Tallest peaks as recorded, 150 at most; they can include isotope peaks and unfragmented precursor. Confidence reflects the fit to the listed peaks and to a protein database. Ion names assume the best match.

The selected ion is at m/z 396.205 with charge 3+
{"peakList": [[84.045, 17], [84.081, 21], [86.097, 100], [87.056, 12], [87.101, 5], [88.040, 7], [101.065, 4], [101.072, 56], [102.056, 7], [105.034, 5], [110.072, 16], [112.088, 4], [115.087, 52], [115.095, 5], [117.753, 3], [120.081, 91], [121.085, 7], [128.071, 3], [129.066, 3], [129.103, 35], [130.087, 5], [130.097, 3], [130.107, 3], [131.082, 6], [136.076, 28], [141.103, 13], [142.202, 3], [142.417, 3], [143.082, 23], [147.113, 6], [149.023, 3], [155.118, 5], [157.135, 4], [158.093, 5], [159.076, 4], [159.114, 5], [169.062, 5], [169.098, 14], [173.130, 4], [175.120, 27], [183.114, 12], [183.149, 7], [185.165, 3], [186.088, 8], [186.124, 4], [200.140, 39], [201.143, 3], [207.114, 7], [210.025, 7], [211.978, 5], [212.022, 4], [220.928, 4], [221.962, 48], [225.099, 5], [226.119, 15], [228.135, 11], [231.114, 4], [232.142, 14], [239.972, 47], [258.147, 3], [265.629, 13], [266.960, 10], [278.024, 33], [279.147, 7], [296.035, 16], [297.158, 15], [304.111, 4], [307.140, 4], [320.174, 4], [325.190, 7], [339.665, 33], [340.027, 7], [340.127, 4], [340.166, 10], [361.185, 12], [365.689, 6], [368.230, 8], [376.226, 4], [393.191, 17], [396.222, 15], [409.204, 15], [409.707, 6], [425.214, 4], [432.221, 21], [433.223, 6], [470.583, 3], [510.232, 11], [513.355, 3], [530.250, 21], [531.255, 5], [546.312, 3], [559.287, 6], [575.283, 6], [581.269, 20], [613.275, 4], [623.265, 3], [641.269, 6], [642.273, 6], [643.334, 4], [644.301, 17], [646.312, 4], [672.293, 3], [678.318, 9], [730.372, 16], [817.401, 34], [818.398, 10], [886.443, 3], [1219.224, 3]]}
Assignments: immonium L/I at 86.097 | immonium N at 87.056 | immonium L/I isotope at 87.101 | immonium H at 110.072 | immonium R-NH3 at 112.088 | a_2+ at 115.087 | b_2+ at 143.082 | y_1-NH3+ at 158.093 | y_1+ at 175.120 | y_4++ at 265.629 | y_6++ at 365.689 | y_3+ at 393.191 | y_7++ at 409.204 | y_7++ isotope at 409.707 | int. SSIH at 425.214 | b_9-H2O++ at 432.221 | y_4+ at 530.250 | y_4+ isotope at 531.255 | y_5+ at 643.334 | y_6+ at 730.372 | y_7+ at 817.401 | y_7+ isotope at 818.398
Hits:
* AANISSIHSMR (prob. 0.99)
Modifications: none | Elemental formula: C48H83N17O16S | Calculated monoisotopic mass: 1185.5924 Da | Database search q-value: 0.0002

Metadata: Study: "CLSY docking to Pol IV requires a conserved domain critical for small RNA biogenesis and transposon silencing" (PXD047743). The sample material stems from Arabidopsis thaliana. Proteins were proteolysed with trypsin. The experiment used Q Exactive as its mass spectrometer.